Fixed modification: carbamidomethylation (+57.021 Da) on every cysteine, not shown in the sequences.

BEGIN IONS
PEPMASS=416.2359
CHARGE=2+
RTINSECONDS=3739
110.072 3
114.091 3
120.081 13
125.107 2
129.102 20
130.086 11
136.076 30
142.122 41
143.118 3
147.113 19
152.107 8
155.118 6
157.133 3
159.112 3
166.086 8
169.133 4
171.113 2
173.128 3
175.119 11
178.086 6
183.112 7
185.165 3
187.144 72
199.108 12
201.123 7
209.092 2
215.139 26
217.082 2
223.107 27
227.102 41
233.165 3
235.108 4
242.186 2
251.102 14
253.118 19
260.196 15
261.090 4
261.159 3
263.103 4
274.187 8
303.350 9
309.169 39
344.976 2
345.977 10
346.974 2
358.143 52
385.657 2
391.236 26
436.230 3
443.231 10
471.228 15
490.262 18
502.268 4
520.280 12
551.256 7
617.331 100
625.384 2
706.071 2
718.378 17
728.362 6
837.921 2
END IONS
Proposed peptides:
- ITPEMLK (99%)
Modified residues: none | Molecular formula: C37H66N8O11S | Calculated mass: 830.4572 Da | Matched intensity: 60% | Cleavages seen: 6 of 6 | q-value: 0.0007 | Protein: Aspartate aminotransferase (NAMH_0822, B9L9B7) | Location: 150-156 | Neutral mass: 830.457 Da
Matched peaks: 147.113 = y1, 260.196 = y2, 391.236 = y3, 520.280 = y4, 617.331 = y5, 309.169 = y5^2, 718.378 = y6, 215.139 = b2, 129.102 = y1-H2O, 130.086 = y1-NH3, 242.186 = y2-H2O, 502.268 = y4-H2O, 187.144 = a2, 171.113 = int TP-CO, 199.108 = int TP, 209.092 = int PE-H2O, 227.102 = int PE, 261.090 = int EM, 358.143 = int PEM, 471.228 = int PEML

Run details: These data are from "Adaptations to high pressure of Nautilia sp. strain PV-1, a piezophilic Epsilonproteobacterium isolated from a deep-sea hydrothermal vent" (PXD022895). The sample was obtained from Nautilia sp. PV-1. Conditions of this sample: strain: PV-1; material: cells; genome: NZ_CP026530. Digestion of the proteins employed trypsin. MS used: Q Exactive HF.